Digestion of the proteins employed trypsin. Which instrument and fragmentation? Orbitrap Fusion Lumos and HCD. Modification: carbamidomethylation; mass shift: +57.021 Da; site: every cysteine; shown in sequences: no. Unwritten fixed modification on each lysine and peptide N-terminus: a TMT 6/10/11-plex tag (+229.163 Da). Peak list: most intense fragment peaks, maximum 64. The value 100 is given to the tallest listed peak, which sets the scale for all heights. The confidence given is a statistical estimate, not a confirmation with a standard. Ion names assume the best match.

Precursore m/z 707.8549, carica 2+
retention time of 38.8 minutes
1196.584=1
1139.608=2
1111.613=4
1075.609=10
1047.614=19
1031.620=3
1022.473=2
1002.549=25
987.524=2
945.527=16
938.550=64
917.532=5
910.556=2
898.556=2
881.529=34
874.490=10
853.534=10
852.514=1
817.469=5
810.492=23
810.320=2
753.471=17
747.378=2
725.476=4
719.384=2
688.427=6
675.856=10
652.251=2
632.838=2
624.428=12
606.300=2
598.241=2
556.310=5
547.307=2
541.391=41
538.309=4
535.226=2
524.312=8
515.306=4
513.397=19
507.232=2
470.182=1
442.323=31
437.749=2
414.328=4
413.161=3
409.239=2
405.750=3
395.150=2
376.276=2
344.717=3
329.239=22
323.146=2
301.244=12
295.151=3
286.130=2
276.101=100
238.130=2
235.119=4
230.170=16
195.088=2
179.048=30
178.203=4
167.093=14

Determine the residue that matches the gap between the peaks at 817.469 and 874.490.
Gap: 57.021 | Match: glycine (G) | Residue mass: 57.021

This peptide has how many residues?
Length: 11 residues.

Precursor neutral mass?
1413.695 Da = 2 × (m/z − 1.00728).

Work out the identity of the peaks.
* 179.048 = y1
* 276.101 = y2
* 413.161 = y3
* 470.182 = y4
* 598.241 = y6
* 329.239 = b1
* 442.323 = b2
* 541.391 = b3
* 688.427 = b4
* 817.469 = b5
* 874.490 = b6
* 945.527 = b7
* 1002.549 = b8
* 1139.608 = b9
* 395.150 = y3-H2O
* 810.320 = y8-CH4SO
* 1022.473 = y10-CH4SO
* 624.428 = b4-CH4SO
* 753.471 = b5-CH4SO
* 810.492 = b6-CH4SO
* 881.529 = b7-CH4SO
* 938.550 = b8-CH4SO
* 1075.609 = b9-CH4SO
* 301.244 = a1
* 414.328 = a2
* 513.397 = a3
* 917.532 = a7
* 1111.613 = a9
* 675.856 = p-CH4SO 2+
* 167.093 = internal-GH-CO
* 195.088 = internal-GH
* 235.119 = internal-HP
* 323.146 = internal-GAGH
* 230.170 = whole tag

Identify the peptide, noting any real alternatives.
VLVM[Oxidation]EGAGHPC
Probability: 0.99

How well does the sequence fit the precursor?
By calculation the m/z is 707.8547, which means an error of +0.4 ppm.

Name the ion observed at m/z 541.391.
The ion observed at m/z 541.391 is b3. It represents the first 3 residues (VLV), charge 1+.